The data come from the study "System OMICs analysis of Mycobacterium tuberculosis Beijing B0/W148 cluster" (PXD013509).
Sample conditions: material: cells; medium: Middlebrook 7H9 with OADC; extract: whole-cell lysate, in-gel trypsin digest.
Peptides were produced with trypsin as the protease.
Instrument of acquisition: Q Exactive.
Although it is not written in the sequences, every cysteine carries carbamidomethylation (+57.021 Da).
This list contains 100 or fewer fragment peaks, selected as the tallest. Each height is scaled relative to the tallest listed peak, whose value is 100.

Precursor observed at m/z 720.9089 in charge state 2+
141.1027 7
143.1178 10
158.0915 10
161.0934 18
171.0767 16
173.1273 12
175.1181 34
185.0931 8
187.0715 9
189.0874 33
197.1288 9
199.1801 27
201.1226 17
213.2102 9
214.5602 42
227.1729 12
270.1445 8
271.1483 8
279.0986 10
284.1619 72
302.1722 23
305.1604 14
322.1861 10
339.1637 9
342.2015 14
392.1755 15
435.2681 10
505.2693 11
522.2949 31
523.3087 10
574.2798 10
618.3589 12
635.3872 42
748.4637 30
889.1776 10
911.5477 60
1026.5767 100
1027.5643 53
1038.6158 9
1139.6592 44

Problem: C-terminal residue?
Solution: That is arginine (R).

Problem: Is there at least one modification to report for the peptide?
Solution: No modification to report.

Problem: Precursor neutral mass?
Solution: 1439.803 Da = 2 × (m/z − 1.00728).

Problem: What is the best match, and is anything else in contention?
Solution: TSLIDYILSLFR - secure, 99%

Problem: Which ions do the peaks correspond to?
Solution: y1 +R (175.1181), y2 +F (322.1861), y3 +L (435.2681), y4 +S (522.2949), y5 +L (635.3872), y6 +I (748.4637), y7 +Y (911.5477), y8 +D (1026.5767), y9 +I (1139.6592), b2 +TS (189.0874), b3 +L (302.1722), y1-NH3 (158.0915), y2-NH3 (305.1604), y4-NH3 (505.2693), y5-NH3 (618.3589), b2-H2O (171.0767), b3-H2O (284.1619), a2 (161.0934), int. SL-CO (173.1273), int. SL (201.1226), int. DY (279.0986), int. LID (342.2015)